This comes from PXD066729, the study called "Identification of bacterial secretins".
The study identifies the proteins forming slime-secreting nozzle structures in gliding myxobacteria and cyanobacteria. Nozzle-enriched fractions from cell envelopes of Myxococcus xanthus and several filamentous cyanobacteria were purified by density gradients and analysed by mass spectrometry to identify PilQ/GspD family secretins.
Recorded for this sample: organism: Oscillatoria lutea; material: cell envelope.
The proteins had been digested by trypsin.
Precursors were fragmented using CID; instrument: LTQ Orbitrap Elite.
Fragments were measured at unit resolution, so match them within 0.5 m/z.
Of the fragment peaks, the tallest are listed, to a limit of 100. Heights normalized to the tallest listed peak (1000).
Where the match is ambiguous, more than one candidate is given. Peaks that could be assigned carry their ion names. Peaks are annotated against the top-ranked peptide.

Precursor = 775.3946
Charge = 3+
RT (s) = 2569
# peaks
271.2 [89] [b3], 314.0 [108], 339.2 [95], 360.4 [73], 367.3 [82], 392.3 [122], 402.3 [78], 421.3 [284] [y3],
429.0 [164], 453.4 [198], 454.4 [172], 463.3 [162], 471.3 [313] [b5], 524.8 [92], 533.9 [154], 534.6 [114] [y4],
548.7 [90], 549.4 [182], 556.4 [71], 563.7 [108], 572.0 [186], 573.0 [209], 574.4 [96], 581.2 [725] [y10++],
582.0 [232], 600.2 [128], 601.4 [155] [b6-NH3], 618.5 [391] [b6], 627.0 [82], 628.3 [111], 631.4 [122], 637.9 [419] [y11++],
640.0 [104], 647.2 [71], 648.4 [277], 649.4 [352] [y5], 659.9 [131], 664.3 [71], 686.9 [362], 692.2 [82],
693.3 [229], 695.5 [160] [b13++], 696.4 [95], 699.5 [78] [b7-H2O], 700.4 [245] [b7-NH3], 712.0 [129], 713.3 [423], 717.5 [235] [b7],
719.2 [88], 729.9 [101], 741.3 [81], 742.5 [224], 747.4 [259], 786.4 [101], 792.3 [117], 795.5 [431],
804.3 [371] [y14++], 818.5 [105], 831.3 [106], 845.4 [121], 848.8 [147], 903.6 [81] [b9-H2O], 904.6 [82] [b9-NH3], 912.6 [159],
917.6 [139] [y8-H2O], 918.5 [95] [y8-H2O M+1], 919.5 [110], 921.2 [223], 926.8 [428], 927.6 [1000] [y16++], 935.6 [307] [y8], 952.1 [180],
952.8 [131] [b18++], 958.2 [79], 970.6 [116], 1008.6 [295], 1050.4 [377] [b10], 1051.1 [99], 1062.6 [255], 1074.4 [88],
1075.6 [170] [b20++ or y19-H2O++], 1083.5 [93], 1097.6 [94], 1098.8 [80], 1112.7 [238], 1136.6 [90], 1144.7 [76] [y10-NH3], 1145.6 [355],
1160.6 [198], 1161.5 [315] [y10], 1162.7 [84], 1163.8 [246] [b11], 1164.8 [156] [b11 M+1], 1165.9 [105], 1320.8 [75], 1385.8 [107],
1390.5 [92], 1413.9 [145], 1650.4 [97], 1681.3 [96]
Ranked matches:
#1 VGNTVFVGFELPESAQN[Deamidated]IVM[Oxidation]R	60%
#2 VGNTVFVGFELPESAQ[Deamidated]NIVM[Oxidation]R	40%